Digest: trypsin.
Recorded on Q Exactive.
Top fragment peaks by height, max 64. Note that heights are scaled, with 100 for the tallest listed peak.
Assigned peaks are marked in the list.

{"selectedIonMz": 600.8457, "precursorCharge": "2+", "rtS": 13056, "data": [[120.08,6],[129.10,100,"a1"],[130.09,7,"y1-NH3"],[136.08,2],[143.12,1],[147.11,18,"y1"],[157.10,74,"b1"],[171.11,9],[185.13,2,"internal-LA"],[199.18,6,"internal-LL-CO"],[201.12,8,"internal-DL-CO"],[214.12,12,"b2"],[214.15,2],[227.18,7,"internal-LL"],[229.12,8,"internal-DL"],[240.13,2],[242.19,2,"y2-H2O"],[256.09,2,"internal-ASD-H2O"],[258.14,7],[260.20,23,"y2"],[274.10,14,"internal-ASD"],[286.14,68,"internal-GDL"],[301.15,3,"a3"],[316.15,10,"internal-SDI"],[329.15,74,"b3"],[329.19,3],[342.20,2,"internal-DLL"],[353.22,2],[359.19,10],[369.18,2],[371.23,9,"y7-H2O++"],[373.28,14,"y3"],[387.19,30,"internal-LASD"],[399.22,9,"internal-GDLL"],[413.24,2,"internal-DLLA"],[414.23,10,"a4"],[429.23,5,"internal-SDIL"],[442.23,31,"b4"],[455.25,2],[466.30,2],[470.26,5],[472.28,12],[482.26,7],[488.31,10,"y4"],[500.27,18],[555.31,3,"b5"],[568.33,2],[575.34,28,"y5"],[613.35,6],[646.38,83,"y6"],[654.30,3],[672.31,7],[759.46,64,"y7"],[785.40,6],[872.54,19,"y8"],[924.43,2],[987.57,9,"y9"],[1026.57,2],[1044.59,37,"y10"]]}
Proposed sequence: [Carbamyl]-LGDLLASDILK
Confidence: 0.90
Competing matches: nothing close
Modified residues: carbamylation on the N-terminus; Formula: C53H93N13O18; Precursor mass error: +0.6 ppm; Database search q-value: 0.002; Precursor neutral mass: 1199.677 Da; Order not fixed by the main ion series: none